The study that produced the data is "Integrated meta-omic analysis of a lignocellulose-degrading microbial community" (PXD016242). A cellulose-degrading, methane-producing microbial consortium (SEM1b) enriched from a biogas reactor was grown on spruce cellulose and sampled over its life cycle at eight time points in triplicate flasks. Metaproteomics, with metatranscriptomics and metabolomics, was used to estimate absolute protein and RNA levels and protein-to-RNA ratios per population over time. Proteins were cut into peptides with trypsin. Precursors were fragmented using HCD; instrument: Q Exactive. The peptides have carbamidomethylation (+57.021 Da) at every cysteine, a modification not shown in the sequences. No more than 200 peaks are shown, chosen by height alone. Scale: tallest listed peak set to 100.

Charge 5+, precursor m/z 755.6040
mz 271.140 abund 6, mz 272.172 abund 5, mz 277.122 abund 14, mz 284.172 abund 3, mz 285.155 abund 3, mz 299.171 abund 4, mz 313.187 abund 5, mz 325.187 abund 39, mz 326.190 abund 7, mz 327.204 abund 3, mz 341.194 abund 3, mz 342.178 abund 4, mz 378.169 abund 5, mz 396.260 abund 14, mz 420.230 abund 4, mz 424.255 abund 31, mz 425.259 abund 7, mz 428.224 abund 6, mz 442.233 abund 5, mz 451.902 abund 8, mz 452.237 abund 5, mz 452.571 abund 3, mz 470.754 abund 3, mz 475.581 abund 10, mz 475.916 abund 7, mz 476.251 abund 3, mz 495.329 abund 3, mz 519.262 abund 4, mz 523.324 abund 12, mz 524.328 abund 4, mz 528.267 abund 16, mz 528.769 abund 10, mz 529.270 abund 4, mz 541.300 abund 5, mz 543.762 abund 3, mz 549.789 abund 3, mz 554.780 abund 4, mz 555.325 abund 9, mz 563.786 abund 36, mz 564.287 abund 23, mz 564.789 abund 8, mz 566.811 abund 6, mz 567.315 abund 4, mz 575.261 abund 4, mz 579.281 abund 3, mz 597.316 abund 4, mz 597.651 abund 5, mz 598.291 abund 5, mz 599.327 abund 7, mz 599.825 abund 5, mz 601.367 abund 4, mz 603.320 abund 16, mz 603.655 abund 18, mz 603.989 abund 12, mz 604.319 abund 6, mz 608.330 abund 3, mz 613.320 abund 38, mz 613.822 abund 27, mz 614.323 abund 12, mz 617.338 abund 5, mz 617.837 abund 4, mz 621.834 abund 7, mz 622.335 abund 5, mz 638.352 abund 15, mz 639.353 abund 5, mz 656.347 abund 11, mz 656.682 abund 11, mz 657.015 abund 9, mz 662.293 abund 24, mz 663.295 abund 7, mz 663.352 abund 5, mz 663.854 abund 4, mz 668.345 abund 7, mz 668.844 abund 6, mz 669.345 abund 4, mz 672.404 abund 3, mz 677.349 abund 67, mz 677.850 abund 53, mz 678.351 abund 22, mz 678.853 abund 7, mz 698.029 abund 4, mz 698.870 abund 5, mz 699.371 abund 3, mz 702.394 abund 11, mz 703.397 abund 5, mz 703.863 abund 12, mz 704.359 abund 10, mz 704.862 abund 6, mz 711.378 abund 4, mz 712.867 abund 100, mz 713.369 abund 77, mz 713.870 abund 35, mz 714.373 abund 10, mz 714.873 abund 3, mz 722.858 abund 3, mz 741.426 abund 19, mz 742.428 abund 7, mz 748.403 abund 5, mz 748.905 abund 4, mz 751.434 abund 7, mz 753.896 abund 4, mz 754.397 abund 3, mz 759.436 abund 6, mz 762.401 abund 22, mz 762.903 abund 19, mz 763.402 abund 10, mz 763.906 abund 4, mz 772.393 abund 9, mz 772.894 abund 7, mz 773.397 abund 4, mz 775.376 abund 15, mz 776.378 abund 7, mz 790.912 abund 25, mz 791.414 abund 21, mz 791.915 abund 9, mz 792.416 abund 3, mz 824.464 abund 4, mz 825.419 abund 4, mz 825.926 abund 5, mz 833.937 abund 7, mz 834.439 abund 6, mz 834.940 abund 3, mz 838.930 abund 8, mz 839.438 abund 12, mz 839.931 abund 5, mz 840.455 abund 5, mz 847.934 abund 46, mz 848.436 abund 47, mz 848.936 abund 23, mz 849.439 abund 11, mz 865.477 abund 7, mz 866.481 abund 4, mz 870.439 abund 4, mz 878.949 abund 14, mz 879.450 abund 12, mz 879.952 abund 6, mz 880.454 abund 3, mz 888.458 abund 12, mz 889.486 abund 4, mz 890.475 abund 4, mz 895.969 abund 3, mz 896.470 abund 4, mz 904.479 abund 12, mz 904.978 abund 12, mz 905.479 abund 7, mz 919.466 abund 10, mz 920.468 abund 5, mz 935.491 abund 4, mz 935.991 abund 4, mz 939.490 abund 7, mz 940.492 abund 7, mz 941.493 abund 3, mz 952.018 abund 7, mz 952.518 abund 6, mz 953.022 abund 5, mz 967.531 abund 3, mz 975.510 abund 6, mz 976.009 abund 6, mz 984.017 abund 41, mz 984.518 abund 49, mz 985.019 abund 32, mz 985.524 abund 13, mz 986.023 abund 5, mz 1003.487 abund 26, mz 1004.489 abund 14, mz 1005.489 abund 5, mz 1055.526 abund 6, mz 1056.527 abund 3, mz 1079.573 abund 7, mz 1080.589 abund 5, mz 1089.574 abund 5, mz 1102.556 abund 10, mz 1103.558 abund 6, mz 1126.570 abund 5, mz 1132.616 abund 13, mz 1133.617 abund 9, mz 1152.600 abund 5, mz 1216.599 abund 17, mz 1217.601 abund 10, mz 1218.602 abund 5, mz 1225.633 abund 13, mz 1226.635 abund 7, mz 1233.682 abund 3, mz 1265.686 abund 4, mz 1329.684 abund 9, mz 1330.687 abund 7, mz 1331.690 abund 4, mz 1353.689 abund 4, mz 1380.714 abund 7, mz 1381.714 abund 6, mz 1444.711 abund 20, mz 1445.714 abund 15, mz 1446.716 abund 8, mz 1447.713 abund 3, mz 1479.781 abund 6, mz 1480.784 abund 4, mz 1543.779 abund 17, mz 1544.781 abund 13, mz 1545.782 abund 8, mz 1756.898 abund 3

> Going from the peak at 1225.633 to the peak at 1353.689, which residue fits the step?
The separation is 128.056, consistent with glutamine (Q) at residue mass 128.059.

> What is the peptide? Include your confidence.
ERGVIFHTDAVQAVGNIPINVVDLNVDLLSM(+15.99)SGHK
ID confidence: 99%

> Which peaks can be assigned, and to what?
271.140 = internal VGN; 284.172 = y2; 285.155 = internal GNI; 299.171 = internal AVQ; 313.187 = internal NVV; 325.187 = internal NIP; 326.190 = internal NIP isotope; 327.204 = internal INV; 341.194 = y3; 342.178 = internal AVGN; 420.230 = b7^2+; 424.255 = internal PINV; 425.259 = internal PINV isotope; 428.224 = y4; 442.233 = internal VDLN; 451.902 = b12^3+; 452.237 = b12^3+ isotope; 452.571 = b12^3+ 2nd isotope; 470.754 = b8^2+; 475.581 = b13^3+; 475.916 = b13^3+ isotope; 476.251 = b13^3+ 2nd isotope; 519.262 = b9-H2O^2+; 523.324 = internal PINVV; 524.328 = internal PINVV isotope; 528.267 = b9^2+; 528.769 = b9^2+ isotope; 529.270 = b9^2+ 2nd isotope; 554.780 = b10-H2O^2+; 555.325 = b5; 563.786 = b10^2+; 564.287 = b10^2+ isotope; 564.789 = b10^2+ 2nd isotope; 575.261 = y5; 598.291 = y6-CH4SO; 603.320 = b17^3+; 603.655 = b17^3+ isotope; 603.989 = b17^3+ 2nd isotope; 604.319 = b17^3+ 3rd isotope; 613.320 = b11^2+; 613.822 = b11^2+ isotope; 614.323 = b11^2+ 2nd isotope; 638.352 = internal PINVVD; 639.353 = internal PINVVD isotope; 656.347 = y18^3+; 656.682 = y18^3+ isotope; 657.015 = y18^3+ 2nd isotope; 662.293 = y6; 663.295 = y6 isotope; 668.345 = b12-H2O^2+; 668.844 = b12-H2O^2+ isotope; 669.345 = b12-H2O^2+ 2nd isotope; 677.349 = b12^2+; 677.850 = b12^2+ isotope; 678.351 = b12^2+ 2nd isotope; 678.853 = b12^2+ 3rd isotope; 702.394 = b6; 703.397 = b6 isotope; 703.863 = b13-H2O^2+; 704.359 = b13-H2O^2+ isotope; 704.862 = b13-H2O^2+ 2nd isotope; 711.378 = b20^3+; 712.867 = b13^2+; 713.369 = b13^2+ isotope; 713.870 = b13^2+ 2nd isotope; 714.373 = b13^2+ 3rd isotope; 722.858 = y13^2+; 762.401 = b14^2+; 762.903 = b14^2+ isotope; 763.402 = b14^2+ 2nd isotope; 763.906 = b14^2+ 3rd isotope; 772.393 = y14^2+; 772.894 = y14^2+ isotope; 773.397 = y14^2+ 2nd isotope; 775.376 = y7; 776.378 = y7 isotope; 790.912 = b15^2+; 791.414 = b15^2+ isotope; 791.915 = b15^2+ 2nd isotope; 792.416 = b15^2+ 3rd isotope; 824.464 = y8-CH4SO; 838.930 = b16-H2O^2+; 839.438 = b16-H2O^2+ isotope; 847.934 = b16^2+; 848.436 = b16^2+ isotope; 848.936 = b16^2+ 2nd isotope; 849.439 = b16^2+ 3rd isotope; 878.949 = y16^2+; 879.450 = y16^2+ isotope; 879.952 = y16^2+ 2nd isotope; 880.454 = y16^2+ 3rd isotope; 888.458 = y8; 895.969 = b17-NH3^2+; 896.470 = b17-NH3^2+ isotope; 904.479 = b17^2+; 904.978 = b17^2+ isotope; 905.479 = b17^2+ 2nd isotope; 935.491 = y17^2+; 935.991 = y17^2+ isotope; 939.490 = y9-CH4SO; 940.492 = y9-CH4SO isotope; 941.493 = y9-CH4SO 2nd isotope; 952.018 = y18-CH4SO^2+; 952.518 = y18-CH4SO^2+ isotope; 953.022 = y18-CH4SO^2+ 2nd isotope; 975.510 = y18-NH3^2+; 976.009 = y18-NH3^2+ isotope; 984.017 = y18^2+; 984.518 = y18^2+ isotope; 985.019 = y18^2+ 2nd isotope; 985.524 = y18^2+ 3rd isotope; 1003.487 = y9; 1004.489 = y9 isotope; 1005.489 = y9 2nd isotope; 1055.526 = b9; 1056.527 = b9 isotope; 1102.556 = y10; 1103.558 = y10 isotope; 1126.570 = b10; 1152.600 = y11-CH4SO; 1216.599 = y11; 1217.601 = y11 isotope; 1218.602 = y11 2nd isotope; 1225.633 = b11; 1226.635 = b11 isotope; 1265.686 = y12-CH4SO; 1329.684 = y12; 1330.687 = y12 isotope; 1331.690 = y12 2nd isotope; 1353.689 = b12; 1380.714 = y13-CH4SO; 1381.714 = y13-CH4SO isotope; 1444.711 = y13; 1445.714 = y13 isotope; 1446.716 = y13 2nd isotope; 1447.713 = y13 3rd isotope; 1479.781 = y14-CH4SO; 1480.784 = y14-CH4SO isotope; 1543.779 = y14; 1544.781 = y14 isotope; 1545.782 = y14 2nd isotope; 1756.898 = y16

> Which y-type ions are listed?
y2, y3, y4, y5, y6, y7, y8, y9, y10, y11, y12, y13, y14, y16, y17 and y18.

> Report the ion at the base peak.
The annotation at m/z 712.867 is b13^2+, which stands for the first 13 residues (ERGVIFHTDAVQA), charge 2+.